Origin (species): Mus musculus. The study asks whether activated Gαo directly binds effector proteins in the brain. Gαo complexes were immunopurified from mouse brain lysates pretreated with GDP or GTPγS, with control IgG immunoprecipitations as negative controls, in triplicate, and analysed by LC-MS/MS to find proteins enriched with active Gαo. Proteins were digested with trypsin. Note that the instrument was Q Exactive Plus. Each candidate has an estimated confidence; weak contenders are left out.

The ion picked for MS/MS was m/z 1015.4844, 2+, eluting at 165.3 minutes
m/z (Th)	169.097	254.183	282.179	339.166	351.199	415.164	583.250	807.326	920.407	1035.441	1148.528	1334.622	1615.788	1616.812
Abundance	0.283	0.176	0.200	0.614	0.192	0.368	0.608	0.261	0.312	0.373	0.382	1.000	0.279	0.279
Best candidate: (pyro)-QTAMPAISVLDLMQDEER
Conf.: 0.90
Could also be: none close
Elemental formula: C85H140N22O31S2; Precursor error: +2.3 ppm; Bond coverage: 7 of 17; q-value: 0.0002; Protein's organism: Mus musculus; Observed mass: 2028.954 Da; Residues the ladder does not order: Q1-M4, P5-A6, S8-V9, M13-R18
Ions assigned: 1334.622 (y11) | 583.250 (b6) | 1148.528 (y9) | 1035.441 (y8) | 415.164 (b4) | 920.407 (y7) | 169.097 (int(PA)) | 1615.788 (y14) | 807.326 (y6) | 282.179 (int(PAI))